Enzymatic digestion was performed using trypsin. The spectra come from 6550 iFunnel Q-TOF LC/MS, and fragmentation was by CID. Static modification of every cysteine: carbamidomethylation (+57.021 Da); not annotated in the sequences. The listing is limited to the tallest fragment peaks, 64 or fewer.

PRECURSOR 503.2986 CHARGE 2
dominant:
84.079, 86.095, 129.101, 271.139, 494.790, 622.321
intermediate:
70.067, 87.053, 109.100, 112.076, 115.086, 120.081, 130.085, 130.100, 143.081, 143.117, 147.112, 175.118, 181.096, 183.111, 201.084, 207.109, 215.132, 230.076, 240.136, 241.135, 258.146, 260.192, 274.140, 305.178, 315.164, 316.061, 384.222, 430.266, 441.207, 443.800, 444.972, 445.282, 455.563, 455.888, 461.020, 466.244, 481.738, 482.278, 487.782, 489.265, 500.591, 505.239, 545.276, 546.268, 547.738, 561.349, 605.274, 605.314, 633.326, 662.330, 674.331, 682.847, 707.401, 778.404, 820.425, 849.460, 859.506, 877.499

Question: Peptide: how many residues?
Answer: Length: 8 residues.

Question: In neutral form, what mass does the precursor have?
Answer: Neutral mass: 1004.583 Da; formula: (m/z − 1.00728) × 2.

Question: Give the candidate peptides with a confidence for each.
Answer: KEFIDILK
Reliability: fairly high, 90%
Competing matches: none in contention

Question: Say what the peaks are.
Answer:
mz,ion
147.112,y1 +K
260.192,y2 +L
877.499,y7
258.146,b2 +KE
633.326,b5 +FID
859.506,b7 +IL
129.101,y1-H2O
130.085,y1-NH3
240.136,b2-H2O
494.790,precursor-NH3++
86.095,imm(L/I)
120.081,imm(F)

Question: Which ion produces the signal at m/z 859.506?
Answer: m/z 859.506 corresponds to b7, i.e. the first 7 residues (KEFIDIL), charge 1+.

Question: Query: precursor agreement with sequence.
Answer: The expected m/z is 503.3026, making the error -7.9 ppm.

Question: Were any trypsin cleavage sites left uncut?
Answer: The peptide has 1, after K1.

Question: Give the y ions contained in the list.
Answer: y1, y2 and y7.